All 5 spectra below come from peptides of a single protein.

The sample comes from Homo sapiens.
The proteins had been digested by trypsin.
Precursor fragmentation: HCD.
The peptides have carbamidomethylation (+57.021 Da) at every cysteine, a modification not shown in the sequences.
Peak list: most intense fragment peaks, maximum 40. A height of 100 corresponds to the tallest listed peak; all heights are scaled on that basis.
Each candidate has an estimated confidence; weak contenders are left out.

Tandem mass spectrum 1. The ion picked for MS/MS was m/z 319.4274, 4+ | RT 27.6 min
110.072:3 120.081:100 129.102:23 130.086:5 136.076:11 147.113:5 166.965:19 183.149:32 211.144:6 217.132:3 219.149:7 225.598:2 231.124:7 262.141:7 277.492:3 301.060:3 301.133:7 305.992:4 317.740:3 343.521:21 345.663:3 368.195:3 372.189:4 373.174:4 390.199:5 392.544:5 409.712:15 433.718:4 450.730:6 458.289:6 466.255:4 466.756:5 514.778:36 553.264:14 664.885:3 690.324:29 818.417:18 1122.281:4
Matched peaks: imm. F = 120.08; y8++ = 514.78; internal PI-CO = 183.15; y5 = 690.32; y1-H2O = 129.10; y8+++ = 343.52; y6 = 818.42; y6++ = 409.71; y4 = 553.26; imm. Y = 136.08; y2 = 262.14; a2 = 219.15; internal PI = 211.14; y3 = 390.20; y1 = 147.11; y1-NH3 = 130.09; y9+++ = 392.54; y7++ iso1 = 466.76; y7++ = 466.26; y3-NH3 = 373.17; y3-H2O = 372.19; imm. H = 110.07; y5++ = 345.66
Best candidate: VFPIKHYQDK
Estimated confidence: 99%

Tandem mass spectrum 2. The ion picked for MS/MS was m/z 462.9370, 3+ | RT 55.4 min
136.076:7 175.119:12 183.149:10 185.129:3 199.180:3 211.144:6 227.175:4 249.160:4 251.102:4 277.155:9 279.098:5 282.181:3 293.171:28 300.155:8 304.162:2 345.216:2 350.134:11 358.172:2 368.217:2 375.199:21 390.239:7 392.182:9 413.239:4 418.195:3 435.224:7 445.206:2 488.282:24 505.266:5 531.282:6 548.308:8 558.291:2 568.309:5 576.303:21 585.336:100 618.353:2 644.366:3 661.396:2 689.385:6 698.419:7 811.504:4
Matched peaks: y5 = 585.34; y5++ = 293.17; y4 = 488.28; y3 = 375.20; b5 = 576.30; y1 = 175.12; internal ADY = 350.13; internal LP-CO = 183.15; internal YL = 277.16; internal DYL = 392.18; b3 = 300.16; a5 = 548.31; imm. Y = 136.08; y6 = 698.42; internal YLL = 390.24; b6 = 689.39; internal LP = 211.14; internal DY = 279.10; y5-NH3 = 568.31; internal DYLL = 505.27; internal LL = 227.18; internal YL-CO = 249.16; y7 = 811.50; internal DY-CO = 251.10; internal LL-CO = 199.18; b2 = 185.13; internal PLA = 282.18; y3-NH3 = 358.17; a6 = 661.40; b4-H2O = 445.21; b5-H2O = 558.29; y2 = 304.16
Best candidate: IADYLLLPLAER
Estimated confidence: 99%

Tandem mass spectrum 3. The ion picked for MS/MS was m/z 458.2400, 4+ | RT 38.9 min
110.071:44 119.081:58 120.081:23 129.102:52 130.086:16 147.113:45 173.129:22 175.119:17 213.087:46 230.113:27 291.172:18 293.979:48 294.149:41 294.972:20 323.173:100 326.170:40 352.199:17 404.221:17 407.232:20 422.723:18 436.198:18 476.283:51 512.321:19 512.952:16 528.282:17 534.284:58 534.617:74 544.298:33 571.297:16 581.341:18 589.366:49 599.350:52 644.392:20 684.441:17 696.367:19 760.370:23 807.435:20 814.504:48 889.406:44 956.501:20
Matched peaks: y5++ = 323.17; y13+++ iso1 = 534.62; y13+++ = 534.28; y1-H2O = 129.10; b2-NH3 = 213.09; y1 = 147.11; imm. H = 110.07; y7 = 889.41; y2 = 294.15; b3-NH3 = 326.17; b2 = 230.11; y6 = 760.37; y3 = 407.23; internal LRLE = 512.32; y6-CH4SO = 696.37; y5-CH4SO++ = 291.17; y7-H2O++ = 436.20; y5-CH4SO = 581.34; internal THI = 352.20; y1-NH3 = 130.09
Best candidate: TQLRLESLEDTHIM[+15.9949]K
Estimated confidence: 99%

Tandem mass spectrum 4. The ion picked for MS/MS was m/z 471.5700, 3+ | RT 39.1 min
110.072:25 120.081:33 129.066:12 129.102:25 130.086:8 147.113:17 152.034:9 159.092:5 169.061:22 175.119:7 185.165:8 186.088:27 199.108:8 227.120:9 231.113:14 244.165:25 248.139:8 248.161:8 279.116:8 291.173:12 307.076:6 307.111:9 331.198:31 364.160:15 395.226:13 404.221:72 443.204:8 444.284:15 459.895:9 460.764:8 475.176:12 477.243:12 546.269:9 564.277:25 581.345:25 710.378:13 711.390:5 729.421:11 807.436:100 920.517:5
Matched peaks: y7 = 807.44; y7++ = 404.22; imm. F = 120.08; y3 = 331.20; b2 = 186.09; y2 = 244.17; internal PEHIS = 564.28; imm. H = 110.07; y1-H2O = 129.10; y5 = 581.35; b2-NH3 = 169.06; y1 = 147.11; internal PEH = 364.16; y4 = 444.28; y6 = 710.38; internal IPEH = 477.24; y5++ = 291.17; b4-H2O = 475.18; y8++ = 460.76; y1-NH3 = 130.09; y8 = 920.52
Best candidate: GQFCIPEHISPK
Estimated confidence: 99%

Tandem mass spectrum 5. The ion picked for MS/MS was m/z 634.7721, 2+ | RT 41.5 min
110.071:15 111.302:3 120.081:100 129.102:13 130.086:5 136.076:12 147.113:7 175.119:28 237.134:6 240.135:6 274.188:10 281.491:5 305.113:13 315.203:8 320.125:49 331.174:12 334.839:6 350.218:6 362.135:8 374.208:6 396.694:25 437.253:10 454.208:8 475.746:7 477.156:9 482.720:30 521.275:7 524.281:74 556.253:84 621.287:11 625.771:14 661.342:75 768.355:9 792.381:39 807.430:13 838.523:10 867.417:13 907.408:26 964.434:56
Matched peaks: imm. F = 120.08; y9++ = 556.25; y5 = 661.34; y4 = 524.28; y8 = 964.43; internal FGD = 320.13; y6 = 792.38; y8++ = 482.72; y1 = 175.12; y7 = 907.41; y6++ = 396.69; imm. H = 110.07; p-H2O++ = 625.77; b2 = 305.11; y5++ = 331.17; imm. Y = 136.08; y2 = 274.19; y3 = 437.25; b4 = 477.16; b3 = 362.14; y7++ = 454.21
Best candidate: [+42.0106]-DFGDMHSYVR
Estimated confidence: 99%

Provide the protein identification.
Tribbles homolog 1 (TRIB1, Q96RU8).

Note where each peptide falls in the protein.
IADYLLLPLAER (91-102), VFPIKHYQDK (121-130), DFGDMHSYVR (163-172), TQLRLESLEDTHIMK (219-233), GQFCIPEHISPK (299-310).

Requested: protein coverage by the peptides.
Of the 372 residues in the protein, the peptides cover 59, or 16%.